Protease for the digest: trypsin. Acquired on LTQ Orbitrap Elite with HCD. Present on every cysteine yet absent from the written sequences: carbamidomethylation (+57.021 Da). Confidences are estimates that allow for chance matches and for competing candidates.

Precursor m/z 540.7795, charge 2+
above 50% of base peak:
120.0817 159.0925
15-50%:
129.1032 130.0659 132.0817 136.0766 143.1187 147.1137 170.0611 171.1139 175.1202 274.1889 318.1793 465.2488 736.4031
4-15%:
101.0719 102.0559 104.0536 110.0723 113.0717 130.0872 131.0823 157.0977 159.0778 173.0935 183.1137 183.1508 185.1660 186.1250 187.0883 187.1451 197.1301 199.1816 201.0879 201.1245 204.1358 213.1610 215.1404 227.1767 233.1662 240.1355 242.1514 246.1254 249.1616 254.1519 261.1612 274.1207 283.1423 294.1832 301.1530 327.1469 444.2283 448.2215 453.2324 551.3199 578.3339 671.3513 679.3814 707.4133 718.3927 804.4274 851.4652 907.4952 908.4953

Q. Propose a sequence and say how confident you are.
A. ASWGTLFNGK
Confidence in the match: high, 99%
Alternatives: none

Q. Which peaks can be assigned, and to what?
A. 120.0817 (F immonium), 129.1032 (y1-H2O), 130.0872 (y1-NH3), 131.0823 (a2), 147.1137 (y1), 159.0778 (b2), 159.0925 (W immonium), 186.1250 (y2-H2O), 187.1451 (int TL-CO), 197.1301 (int TL-H2O), 204.1358 (y2), 215.1404 (int TL), 233.1662 (int LF-CO), 246.1254 (int SW-CO), 261.1612 (int LF), 274.1207 (int SW), 301.1530 (y3-NH3), 318.1793 (y3), 327.1469 (b3-H2O), 448.2215 (y4-NH3), 453.2324 (y8-NH3++), 465.2488 (y4), 578.3339 (y5), 679.3814 (y6), 718.3927 (y7-H2O), 736.4031 (y7)

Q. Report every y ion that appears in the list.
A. y1, y2, y3, y4, y5, y6 and y7.

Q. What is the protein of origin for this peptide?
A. Hgt7p (HGT7, A0A1D8PG81), residues 290 to 299.